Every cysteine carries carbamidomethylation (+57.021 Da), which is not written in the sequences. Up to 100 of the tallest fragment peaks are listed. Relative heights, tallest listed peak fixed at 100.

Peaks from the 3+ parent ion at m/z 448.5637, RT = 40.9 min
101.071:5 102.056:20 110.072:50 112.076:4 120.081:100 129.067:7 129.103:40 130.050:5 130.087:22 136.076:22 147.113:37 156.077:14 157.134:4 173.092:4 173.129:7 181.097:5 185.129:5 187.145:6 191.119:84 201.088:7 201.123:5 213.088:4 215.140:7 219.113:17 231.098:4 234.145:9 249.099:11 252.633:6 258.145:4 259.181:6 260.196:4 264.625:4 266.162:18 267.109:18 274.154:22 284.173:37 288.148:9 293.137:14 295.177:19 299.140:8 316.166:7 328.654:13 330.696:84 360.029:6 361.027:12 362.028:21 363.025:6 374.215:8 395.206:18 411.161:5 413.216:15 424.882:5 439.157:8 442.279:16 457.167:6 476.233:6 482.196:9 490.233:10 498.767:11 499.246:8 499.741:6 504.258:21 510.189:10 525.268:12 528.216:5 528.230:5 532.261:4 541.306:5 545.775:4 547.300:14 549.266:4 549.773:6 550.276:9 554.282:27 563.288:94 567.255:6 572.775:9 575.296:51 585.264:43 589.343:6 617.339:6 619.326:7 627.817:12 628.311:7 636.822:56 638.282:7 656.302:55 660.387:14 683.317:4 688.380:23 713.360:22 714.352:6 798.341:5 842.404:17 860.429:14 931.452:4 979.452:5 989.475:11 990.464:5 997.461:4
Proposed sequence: AFERAIAGDEHK
How sure: high, 99%
PTMs: none
Monoisotopic mass: 1342.6630 Da
Backbone bonds with an ion: 11 of 11
Protein match: Serine/threonine-protein phosphatase 5 (PPP5C, P53041)
Species: Homo sapiens
Neutral mass: 1342.669 Da
Residues whose order the peaks leave open: none
Matched peaks:
int(AG-CO)	101.071
immonium E	102.056
immonium H	110.072
immonium F	120.081
int(AG)	129.067
y1-H2O	129.103
y1-NH3	130.087
y1	147.113
int(AI-CO)	157.134
int(AI)	185.129
a2	191.119
b2	219.113
int(EH-H2O)	249.099
b4++	252.633
y4++	264.625
y2-H2O	266.162
int(EH)	267.109
y2	284.173
b5++	288.148
y5++	293.137
y6++	328.654
y3-H2O	395.206
y3	413.216
y11+++	424.882
int(GDEH)	439.157
y9++	498.767
b4	504.258
a5	547.300
y10-H2O++	554.282
y10++	563.288
y5-H2O	567.255
b5	575.296
y5	585.264
y11-H2O++	627.817
y11-NH3++	628.311
y11++	636.822
y6	656.302
a6	660.387
b6	688.380

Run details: Sample organism: Homo sapiens. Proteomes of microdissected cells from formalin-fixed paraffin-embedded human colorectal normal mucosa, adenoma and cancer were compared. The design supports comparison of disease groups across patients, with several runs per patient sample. The sample: material: colorectal tissue, microdissected cells (FFPE); clinical group: adenoma. Digested with trypsin. Precursors were fragmented using HCD.